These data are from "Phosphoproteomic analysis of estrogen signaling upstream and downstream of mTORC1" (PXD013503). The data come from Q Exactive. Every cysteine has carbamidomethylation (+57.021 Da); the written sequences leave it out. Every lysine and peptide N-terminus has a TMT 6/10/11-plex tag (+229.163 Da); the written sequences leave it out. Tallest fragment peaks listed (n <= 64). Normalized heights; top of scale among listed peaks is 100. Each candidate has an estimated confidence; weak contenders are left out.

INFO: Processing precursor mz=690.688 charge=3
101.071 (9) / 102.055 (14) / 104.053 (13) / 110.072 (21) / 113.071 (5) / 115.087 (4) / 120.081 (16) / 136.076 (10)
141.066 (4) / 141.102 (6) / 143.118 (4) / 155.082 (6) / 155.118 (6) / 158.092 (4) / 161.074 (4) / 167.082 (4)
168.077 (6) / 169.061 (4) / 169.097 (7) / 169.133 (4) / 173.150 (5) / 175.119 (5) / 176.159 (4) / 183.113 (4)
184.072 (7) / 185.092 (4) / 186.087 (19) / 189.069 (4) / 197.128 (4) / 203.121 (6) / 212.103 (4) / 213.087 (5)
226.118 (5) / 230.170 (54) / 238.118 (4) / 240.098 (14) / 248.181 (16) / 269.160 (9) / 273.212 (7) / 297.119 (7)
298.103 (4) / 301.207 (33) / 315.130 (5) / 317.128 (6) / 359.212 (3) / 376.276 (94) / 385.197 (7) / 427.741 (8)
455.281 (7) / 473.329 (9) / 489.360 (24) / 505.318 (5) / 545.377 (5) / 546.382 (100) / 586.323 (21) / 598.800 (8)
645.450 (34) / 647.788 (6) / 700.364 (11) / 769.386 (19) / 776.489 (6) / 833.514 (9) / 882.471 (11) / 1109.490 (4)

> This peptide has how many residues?
Length: 15 residues.

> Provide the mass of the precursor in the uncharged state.
In daltons, 2069.042, from (m/z − 1.00728) × 3.

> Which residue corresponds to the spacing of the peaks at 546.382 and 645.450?
Spacing 99.068 -> valine (V), residue mass 99.068.

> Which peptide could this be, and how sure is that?
APGMNS(+79.97)LEQGMVGLK
Match confidence: 99%

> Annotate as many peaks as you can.
imm Q (101.071) | imm E (102.055) | imm M (104.053) | internal PG (155.082) | internal QG-CO (158.092) | internal GM-CO (161.074) | internal QG (186.087) | internal GM (189.069) | cleaved tag (230.170) | a1+ (273.212) | internal EQG-H2O (297.119) | b1+ (301.207) | internal EQG (315.130) | internal QGM (317.128) | y1+ (376.276) | b3+ (455.281) | y2+ (489.360) | y3+ (546.382) | b4+ (586.323) | y4+ (645.450) | b5+ (700.364) | b6-H3PO4+ (769.386) | y5+ (776.489) | y6+ (833.514) | b7-H3PO4+ (882.471) | b8+ (1109.490)

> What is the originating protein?
YTH domain-containing family protein 1 (YTHDF1, Q9BYJ9), residues 177 to 191.

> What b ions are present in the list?
b1, b3, b4, b5 and b8.

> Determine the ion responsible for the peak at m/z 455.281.
The annotation at m/z 455.281 is b3+, which stands for the first 3 residues (APG), charge 1+.

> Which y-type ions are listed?
y1, y2, y3, y4, y5 and y6.